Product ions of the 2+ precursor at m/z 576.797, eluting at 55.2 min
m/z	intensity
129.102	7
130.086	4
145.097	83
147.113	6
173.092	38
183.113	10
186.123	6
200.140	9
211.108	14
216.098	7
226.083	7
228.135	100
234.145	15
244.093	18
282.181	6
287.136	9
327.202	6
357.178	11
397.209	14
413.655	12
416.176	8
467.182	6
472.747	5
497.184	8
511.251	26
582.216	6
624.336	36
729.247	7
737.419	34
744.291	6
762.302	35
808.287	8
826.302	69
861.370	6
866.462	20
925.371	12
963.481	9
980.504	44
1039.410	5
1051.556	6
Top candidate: TANELLNYSK
Est. probability: 99%
Could also be: none found
Mods: none | Elemental formula: C50H81N13O18 | Intensity explained: 69% | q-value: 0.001 | From protein: T-complex protein 1 subunit theta (RvY_14380-1, A0A1D1VR29) | Precursor neutral mass: 1151.579 Da | Order not fixed by the main ion series: T1-A2
Assigned peaks: 129.102 y1-H2O, 130.086 y1-NH3, 145.097 a2, 147.113 y1, 173.092 b2, 200.140 internal LN-CO, 216.098 internal NE-CO, 226.083 internal NE-H2O, 228.135 internal LN, 234.145 y2, 244.093 internal NE, 287.136 b3, 357.178 internal NEL, 397.209 y3, 416.176 b4, 511.251 y4, 624.336 y5, 737.419 y6, 866.462 y7, 963.481 y8-NH3, 980.504 y8

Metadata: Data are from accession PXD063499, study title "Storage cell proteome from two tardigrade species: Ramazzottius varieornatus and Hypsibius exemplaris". Species listed for the study: Ramazzottius varieornatus and Hypsibius exemplaris. Sample conditions: material: storage cells; treatment: starved 48 h. Proteins were subjected to digestion with trypsin. The peptide ions were fragmented by HCD; the mass spectrometer was Orbitrap Exploris 480.